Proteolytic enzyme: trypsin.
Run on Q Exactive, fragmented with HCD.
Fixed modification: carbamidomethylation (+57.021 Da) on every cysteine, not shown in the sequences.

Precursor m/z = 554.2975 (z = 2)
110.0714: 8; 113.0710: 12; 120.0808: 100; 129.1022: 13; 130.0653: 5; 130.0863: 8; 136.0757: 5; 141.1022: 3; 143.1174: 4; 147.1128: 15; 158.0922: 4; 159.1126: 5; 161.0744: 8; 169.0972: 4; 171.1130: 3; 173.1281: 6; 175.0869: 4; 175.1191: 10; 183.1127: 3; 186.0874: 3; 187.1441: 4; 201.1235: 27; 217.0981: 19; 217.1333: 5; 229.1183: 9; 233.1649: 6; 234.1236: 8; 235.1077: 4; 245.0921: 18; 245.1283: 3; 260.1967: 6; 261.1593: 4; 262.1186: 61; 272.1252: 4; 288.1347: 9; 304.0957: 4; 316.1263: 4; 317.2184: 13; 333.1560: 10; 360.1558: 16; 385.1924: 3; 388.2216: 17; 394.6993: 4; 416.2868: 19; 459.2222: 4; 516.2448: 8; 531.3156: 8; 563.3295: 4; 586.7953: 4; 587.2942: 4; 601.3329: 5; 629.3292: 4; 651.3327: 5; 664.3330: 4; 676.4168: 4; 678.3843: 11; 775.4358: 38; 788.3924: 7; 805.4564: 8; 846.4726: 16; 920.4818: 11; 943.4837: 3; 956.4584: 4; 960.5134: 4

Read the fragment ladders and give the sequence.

A precursor at m/z 554.2975 with charge 2+ means a neutral mass of 1106.580 Da.

y series, C-terminal end first, starting from the mass of water plus a proton (19.018):
y1 147.1128: +128.0950 = K
y2 260.1967: +113.0839 = L/I
y3 317.2184: +57.0217 = G
y4 416.2868: +99.0684 = V
y5 531.3156: +115.0288 = D
y6 678.3843: +147.0687 = F
y7 775.4358: +97.0515 = P
y8 846.4726: +71.0368 = A
y9 960.5134: +114.0408 = N
Whole peptide (MH+) minus the last y ion: 147.07 = F

With a proton (1.007) as the starting point, the b ladder from the N-terminus reads:
b2 262.1186: +261.1113 = a gap, perhaps F + N
b3 333.1560: +71.0374 = A

FNAPFDVGIK matches; calculated mass 1106.576 Da. Note that the steps do not separate L from I.

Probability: 0.99
Explained peaks:
immonium F	120.0808
b2	262.1186
y7	775.4358
y4	416.2868
b2-NH3	245.0921
y7++	388.2216
y8	846.4726
int(PFD)	360.1558
y1	147.1128
y3	317.2184
y1-H2O	129.1022
y6	678.3843
b3	333.1560
int(PFDVG)	516.2448
y5	531.3156
a2	234.1236
y1-NH3	130.0863
y2	260.1967
int(PF-CO)	217.1333
y9	960.5134
int(DVG)	272.1252
int(NA-CO)	158.0922
int(PFDVGI)	629.3292
int(AP)	169.0972
b3-NH3	316.1263
int(GI-CO)	143.1174
int(PFDV)	459.2222
int(GI)	171.1130
int(AP-CO)	141.1022
int(PF)	245.1283
int(NA)	186.0874